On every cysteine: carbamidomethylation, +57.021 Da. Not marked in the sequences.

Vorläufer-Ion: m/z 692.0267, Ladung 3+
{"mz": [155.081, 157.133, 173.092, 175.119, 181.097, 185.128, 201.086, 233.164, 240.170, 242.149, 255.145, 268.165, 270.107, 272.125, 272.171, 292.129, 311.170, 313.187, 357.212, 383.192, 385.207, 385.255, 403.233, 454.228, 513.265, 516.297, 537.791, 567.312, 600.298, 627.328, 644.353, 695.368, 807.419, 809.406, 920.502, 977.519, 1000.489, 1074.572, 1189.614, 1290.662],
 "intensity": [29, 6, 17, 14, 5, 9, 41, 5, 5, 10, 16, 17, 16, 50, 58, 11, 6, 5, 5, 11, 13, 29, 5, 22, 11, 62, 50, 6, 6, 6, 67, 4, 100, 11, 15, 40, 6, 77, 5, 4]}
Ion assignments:
| m/z | ion |
|---|---|
| 175.119 | y1 |
| 272.171 | y2 |
| 385.255 | y3 |
| 516.297 | y4 |
| 644.353 | y5 |
| 807.419 | y6 |
| 920.502 | y7 |
| 977.519 | y8 |
| 1074.572 | y9 |
| 537.791 | y9++ |
| 1189.614 | y10 |
| 1290.662 | y11 |
| 201.086 | b2 |
| 272.125 | b3 |
| 385.207 | b4 |
| 513.265 | b5 |
| 600.298 | b6 |
| 1000.489 | b10 |
| 255.145 | y2-NH3 |
| 627.328 | y5-NH3 |
| 695.368 | b7-H2O |
| 173.092 | a2 |
| 357.212 | a4 |
| 155.081 | internal-PG |
| 157.133 | internal-AL-CO |
| 185.128 | internal-AL |
| 242.149 | internal-LQ |
| 268.165 | internal-PGL |
| 270.107 | internal-DPG |
| 292.129 | internal-YQ |
| 313.187 | internal-ALQ |
| 383.192 | internal-DPGL |
Suggested sequence: AEALQSIATDPGLYQMLPR, 99%
Modifications: none | Formula: C91H148N24O29S | Calculated mass: 2073.0565 Da | Precursor mass error: +0.9 ppm | Matched intensity: 93% | Protein: Transcription initiation factor TFIID subunit 6 (Taf6, Q62311) | Taxon: Mus musculus | Measured neutral mass: 2073.058 Da | Order not shown by the fragments: A1-E2, I7-A8

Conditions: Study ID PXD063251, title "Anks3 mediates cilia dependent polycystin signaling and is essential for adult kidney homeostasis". Sample source (organism): Mus musculus. Anti-Anks3 immunoprecipitation with Protein G magnetic beads; SDS-PAGE, 75 kDa band excised, in-gel reduction, alkylation and trypsin digestion; nanoACQUITY C18 nanoLC, Orbitrap HCD MS/MS, label-free quantitation, triplicate injections. Recorded for this sample: strain: Pkd1 flox/flox; Pax8rtTA; TetOCre; material: primary kidney cell culture; extract: anti-Anks3 immunoprecipitate, 75 kDa gel band. The protease used was trypsin. Which instrument? Q Exactive Plus.